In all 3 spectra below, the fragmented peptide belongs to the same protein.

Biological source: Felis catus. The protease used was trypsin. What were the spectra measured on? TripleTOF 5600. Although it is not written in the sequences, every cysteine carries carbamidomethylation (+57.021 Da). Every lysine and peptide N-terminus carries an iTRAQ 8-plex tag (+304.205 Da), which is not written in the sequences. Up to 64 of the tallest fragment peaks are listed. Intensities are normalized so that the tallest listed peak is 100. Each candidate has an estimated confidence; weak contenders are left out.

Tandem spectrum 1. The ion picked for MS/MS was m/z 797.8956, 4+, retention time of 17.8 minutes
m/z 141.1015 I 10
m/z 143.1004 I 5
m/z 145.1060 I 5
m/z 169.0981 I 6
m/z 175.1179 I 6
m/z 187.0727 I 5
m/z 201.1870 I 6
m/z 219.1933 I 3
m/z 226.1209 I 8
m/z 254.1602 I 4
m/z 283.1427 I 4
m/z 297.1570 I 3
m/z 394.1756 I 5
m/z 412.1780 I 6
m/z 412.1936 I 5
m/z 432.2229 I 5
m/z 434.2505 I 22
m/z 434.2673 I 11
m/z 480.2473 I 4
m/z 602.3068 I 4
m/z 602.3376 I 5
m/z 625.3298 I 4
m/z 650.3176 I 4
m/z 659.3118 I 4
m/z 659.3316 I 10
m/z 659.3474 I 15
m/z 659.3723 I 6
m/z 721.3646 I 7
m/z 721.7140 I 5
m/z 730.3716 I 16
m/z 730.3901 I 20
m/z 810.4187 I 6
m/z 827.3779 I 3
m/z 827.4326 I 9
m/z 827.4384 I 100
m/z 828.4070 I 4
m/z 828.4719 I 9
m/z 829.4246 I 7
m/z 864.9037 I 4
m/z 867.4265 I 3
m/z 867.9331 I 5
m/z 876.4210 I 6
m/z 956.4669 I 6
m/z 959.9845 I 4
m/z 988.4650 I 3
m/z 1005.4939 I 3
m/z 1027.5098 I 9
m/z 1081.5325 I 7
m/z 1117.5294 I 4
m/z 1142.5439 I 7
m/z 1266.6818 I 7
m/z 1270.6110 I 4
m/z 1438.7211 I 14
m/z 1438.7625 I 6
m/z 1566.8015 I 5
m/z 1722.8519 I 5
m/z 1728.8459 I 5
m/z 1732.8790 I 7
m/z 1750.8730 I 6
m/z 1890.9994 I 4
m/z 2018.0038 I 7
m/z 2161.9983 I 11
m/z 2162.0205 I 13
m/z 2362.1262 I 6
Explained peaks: 827.4384 is y8, 434.2505 is b1, 730.3901 is y7, 659.3474 is y6, 1438.7211 is b11, 2162.0205 is b20, 659.3316 is b18+++, 141.1015 is PA-CO internal, 1027.5098 is y10, 1732.8790 is b15-H2O, 721.3646 is b20+++, 1142.5439 is y11, 1081.5325 is b20++, 1266.6818 is b9, 2362.1262 is b22, 175.1179 is y1, 810.4187 is y8-NH3, 956.4669 is y9, 1750.8730 is b15, 169.0981 is PA internal, 602.3376 is y5, 1566.8015 is b13, 187.0727 is DA internal, 432.2229 is y3, 867.9331 is b15-NH3++ M+1, 625.3298 is b9-NH3++, 254.1602 is PR internal, 1270.6110 is y13, 480.2473 is b11+++, 959.9845 is b17++, 1005.4939 is b29+++, 867.4265 is b15-NH3++, 297.1570 is PAGA internal
Proposed sequence: EPRPPGRGDGDAGPSPAGADAEPAGGLQER (confidence 0.99)

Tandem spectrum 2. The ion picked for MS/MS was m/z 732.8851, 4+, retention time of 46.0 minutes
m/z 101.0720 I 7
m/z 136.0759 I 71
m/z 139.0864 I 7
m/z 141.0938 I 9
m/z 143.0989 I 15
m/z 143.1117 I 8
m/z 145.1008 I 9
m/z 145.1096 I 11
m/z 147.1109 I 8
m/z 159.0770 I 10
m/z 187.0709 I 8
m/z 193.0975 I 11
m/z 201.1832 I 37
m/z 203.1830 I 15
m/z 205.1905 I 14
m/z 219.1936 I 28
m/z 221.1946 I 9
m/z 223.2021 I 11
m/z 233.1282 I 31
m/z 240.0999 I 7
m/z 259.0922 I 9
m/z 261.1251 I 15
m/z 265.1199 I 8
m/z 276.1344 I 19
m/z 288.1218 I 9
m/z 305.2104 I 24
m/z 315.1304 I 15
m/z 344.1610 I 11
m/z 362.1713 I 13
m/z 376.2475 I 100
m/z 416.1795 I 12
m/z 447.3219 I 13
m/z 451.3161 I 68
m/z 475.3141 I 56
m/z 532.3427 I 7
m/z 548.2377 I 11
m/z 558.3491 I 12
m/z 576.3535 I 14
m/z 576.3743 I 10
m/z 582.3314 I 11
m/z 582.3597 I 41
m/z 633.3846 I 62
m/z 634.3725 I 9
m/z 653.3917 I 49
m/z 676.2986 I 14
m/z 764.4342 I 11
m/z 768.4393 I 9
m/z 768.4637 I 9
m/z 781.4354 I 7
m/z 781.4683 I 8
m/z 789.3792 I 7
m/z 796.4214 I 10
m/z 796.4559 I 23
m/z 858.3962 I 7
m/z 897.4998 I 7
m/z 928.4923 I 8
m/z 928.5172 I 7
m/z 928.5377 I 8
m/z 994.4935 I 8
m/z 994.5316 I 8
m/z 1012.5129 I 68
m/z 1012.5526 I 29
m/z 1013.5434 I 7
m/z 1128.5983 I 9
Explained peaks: 376.2475 is b1, 136.0759 is immonium Y, 1012.5129 is b7, 451.3161 is y1, 633.3846 is b4, 475.3141 is b2, 653.3917 is y3, 582.3597 is y2, 305.2104 is tag ion, 796.4559 is b5, 276.1344 is FQ internal, 315.1304 is GEQ internal, 362.1713 is PYT internal, 447.3219 is a2, 558.3491 is b3-H2O, 344.1610 is PYT-H2O internal, 764.4342 is y4-NH3, 159.0770 is TG internal, 576.3743 is b3, 187.0709 is GE internal, 781.4683 is y4, 994.5316 is b7-H2O, 928.5172 is y5, 897.4998 is b6, 101.0720 is immonium Q
Proposed sequence: AVTGYTDPYTGEQISLFQAMK (confidence 0.99)

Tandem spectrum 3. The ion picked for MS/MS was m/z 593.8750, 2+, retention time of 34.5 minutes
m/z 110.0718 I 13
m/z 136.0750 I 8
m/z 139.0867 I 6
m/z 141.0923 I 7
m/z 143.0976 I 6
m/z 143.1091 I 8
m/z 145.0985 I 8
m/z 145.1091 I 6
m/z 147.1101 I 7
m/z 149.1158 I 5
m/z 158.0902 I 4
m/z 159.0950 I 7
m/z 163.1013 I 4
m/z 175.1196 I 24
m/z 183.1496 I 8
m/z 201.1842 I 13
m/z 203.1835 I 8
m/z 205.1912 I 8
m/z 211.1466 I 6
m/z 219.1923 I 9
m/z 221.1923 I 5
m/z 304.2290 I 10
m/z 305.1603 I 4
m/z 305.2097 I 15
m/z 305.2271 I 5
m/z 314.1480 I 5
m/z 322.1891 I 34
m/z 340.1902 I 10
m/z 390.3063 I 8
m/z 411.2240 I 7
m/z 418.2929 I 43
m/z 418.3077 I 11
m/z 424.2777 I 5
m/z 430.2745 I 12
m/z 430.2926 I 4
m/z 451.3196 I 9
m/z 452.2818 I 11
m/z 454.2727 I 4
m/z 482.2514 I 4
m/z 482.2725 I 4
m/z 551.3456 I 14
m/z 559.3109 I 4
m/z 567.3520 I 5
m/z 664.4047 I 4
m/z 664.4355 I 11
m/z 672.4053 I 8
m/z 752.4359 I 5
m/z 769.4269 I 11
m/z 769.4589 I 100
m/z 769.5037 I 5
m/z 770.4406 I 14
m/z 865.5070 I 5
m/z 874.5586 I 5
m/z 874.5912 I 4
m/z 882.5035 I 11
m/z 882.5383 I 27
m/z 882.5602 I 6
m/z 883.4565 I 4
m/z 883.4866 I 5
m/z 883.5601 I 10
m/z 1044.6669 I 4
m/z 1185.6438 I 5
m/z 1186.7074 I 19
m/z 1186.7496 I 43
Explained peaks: 769.4589 is y7, 1186.7496 is p, 418.2929 is b1, 175.1196 is y1, 305.2097 is tag ion, 430.2745 is y4, 672.4053 is y6, 390.3063 is a1, 411.2240 is PLEA internal, 752.4359 is y7-NH3, 158.0902 is y1-NH3, 559.3109 is y5
Proposed sequence: LPLEAALR (confidence 0.99)

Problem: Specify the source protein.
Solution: Epiplakin 1 (EPPK1, A0ABI7VST6).